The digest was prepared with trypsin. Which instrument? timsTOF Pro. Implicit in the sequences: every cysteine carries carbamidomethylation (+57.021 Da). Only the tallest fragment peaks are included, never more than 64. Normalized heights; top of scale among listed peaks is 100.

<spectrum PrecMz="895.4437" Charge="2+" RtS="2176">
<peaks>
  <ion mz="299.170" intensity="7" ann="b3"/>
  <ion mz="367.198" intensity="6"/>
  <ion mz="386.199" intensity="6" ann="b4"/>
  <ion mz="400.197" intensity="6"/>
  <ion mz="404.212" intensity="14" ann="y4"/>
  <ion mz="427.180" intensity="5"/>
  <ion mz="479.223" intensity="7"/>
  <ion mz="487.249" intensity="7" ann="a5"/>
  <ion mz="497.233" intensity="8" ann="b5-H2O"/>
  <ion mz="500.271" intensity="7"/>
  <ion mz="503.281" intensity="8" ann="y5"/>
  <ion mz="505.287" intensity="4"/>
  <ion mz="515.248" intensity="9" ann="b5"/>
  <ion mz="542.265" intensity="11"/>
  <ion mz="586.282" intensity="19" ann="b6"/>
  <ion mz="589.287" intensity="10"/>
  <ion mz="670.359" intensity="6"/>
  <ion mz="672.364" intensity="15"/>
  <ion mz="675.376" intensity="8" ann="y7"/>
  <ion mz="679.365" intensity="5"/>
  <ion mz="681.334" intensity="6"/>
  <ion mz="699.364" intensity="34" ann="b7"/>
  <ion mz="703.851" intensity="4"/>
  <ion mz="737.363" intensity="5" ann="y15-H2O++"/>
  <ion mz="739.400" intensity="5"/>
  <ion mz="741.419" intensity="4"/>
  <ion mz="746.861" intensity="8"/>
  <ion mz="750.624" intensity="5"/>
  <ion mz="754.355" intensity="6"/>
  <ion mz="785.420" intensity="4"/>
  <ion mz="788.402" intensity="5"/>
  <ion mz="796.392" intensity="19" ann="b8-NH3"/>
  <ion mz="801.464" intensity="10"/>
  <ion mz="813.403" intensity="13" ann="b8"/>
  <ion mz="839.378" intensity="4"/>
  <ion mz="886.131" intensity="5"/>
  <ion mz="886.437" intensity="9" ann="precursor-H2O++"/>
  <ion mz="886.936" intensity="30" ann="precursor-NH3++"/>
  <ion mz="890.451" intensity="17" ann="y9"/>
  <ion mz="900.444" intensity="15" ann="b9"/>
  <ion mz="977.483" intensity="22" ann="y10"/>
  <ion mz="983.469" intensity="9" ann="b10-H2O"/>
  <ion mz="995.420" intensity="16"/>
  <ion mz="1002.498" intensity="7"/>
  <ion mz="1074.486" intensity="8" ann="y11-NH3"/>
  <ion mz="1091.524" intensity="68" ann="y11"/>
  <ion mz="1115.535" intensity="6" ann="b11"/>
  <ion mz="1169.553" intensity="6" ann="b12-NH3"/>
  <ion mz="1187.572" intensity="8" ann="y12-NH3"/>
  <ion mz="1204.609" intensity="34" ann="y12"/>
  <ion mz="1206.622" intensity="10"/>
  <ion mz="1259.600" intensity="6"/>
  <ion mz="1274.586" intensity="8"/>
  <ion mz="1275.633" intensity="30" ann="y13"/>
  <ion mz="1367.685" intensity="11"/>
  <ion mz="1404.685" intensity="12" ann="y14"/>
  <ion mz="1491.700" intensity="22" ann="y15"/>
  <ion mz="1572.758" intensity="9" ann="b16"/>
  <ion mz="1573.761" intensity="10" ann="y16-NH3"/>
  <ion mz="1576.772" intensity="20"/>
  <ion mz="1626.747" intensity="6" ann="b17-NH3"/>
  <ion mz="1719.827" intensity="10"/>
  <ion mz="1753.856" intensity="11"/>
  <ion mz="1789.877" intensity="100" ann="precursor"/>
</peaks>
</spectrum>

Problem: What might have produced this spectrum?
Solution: AQVSEAINSTNATVADAK, firm

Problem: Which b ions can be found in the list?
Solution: b3, b4, b5, b6, b7, b8, b9, b11 and b16.